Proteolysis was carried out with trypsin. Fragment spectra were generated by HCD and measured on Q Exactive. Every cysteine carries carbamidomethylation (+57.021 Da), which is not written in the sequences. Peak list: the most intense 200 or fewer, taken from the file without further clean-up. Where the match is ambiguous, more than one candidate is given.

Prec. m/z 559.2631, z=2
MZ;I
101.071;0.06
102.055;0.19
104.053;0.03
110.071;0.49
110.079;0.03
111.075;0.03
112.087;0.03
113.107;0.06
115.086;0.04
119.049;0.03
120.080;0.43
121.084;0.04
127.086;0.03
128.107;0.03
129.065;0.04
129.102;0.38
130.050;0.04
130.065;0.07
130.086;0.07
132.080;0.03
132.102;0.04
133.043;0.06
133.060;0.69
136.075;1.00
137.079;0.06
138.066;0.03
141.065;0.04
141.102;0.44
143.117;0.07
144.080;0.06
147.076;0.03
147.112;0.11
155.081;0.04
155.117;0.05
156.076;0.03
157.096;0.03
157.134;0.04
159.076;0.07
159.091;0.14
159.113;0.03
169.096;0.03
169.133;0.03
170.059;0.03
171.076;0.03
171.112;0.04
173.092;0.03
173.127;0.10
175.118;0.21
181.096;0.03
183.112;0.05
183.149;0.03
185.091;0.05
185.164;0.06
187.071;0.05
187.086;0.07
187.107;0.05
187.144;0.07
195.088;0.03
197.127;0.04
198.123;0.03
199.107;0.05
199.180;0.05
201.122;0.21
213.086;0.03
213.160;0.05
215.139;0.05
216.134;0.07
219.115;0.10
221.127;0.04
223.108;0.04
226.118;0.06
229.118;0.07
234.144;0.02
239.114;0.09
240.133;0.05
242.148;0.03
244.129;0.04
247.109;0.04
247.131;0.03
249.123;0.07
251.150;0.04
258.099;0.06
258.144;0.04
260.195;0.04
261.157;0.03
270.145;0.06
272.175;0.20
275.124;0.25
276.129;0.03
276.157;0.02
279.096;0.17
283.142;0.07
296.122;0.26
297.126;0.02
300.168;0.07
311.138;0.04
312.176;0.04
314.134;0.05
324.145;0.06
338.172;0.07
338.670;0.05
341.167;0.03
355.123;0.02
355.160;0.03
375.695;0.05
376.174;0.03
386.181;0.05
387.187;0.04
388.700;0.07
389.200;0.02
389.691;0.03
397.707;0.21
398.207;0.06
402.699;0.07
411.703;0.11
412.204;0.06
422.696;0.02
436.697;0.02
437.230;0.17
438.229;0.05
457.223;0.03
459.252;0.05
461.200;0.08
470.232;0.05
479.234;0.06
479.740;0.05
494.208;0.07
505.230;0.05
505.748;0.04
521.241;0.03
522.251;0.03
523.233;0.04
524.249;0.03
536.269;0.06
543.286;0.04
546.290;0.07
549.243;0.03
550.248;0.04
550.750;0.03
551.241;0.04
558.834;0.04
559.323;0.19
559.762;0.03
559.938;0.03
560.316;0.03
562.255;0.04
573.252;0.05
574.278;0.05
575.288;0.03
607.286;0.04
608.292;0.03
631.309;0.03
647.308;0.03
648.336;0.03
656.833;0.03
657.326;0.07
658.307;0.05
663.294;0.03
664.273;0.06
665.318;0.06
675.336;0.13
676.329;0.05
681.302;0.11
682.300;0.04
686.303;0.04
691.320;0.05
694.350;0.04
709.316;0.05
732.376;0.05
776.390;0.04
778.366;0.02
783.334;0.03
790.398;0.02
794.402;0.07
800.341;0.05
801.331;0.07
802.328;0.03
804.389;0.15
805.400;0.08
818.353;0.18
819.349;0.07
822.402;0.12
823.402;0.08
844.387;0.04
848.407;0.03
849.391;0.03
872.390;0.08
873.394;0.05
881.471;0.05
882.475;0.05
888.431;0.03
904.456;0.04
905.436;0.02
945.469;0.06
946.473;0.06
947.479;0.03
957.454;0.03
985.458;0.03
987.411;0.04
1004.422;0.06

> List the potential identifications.
IWHHTFYN [high]

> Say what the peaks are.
{"110.071": "imm. H", "111.075": "imm. H+i", "120.080": "imm. F", "121.084": "imm. F+i", "133.060": "y1", "136.075": "imm. Y", "137.079": "imm. Y+i", "159.091": "imm. W", "221.127": "int. TF-CO", "239.114": "int. HT", "247.131": "int. HH-CO", "249.123": "int. TF", "272.175": "a2", "275.124": "int. HH", "276.129": "int. HH+i", "279.096": "y2-NH3", "283.142": "int. FY-CO", "296.122": "y2", "297.126": "y2+i", "300.168": "b2", "311.138": "int. FY", "324.145": "int. WH", "338.172": "b5²⁺", "338.670": "b5²⁺+i", "376.174": "int. HHT", "386.181": "int. HTF", "402.699": "b6-H2O²⁺", "411.703": "b6²⁺", "412.204": "b6²⁺+i", "437.230": "b3", "438.229": "b3+i", "461.200": "int. WHH", "494.208": "y7-NH3²⁺", "546.290": "a4", "549.243": "int. HTFY", "550.248": "p-H2O²⁺", "550.750": "p-H2O²⁺+i", "574.278": "b4", "657.326": "b5-H2O", "663.294": "y5-H2O", "664.273": "y5-NH3", "675.336": "b5", "681.302": "y5", "682.300": "y5+i", "794.402": "a6", "800.341": "y6-H2O", "801.331": "y6-NH3", "802.328": "y6-NH3+i", "804.389": "b6-H2O", "818.353": "y6", "819.349": "y6+i", "822.402": "b6", "823.402": "b6+i", "985.458": "b7", "987.411": "y7-NH3", "1004.422": "y7"}

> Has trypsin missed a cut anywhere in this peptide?
No.

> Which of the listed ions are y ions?
y1, y2, y5, y6 and y7.

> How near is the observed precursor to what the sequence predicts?
That is an error of -2.2 ppm, since the calculated m/z is 559.2643.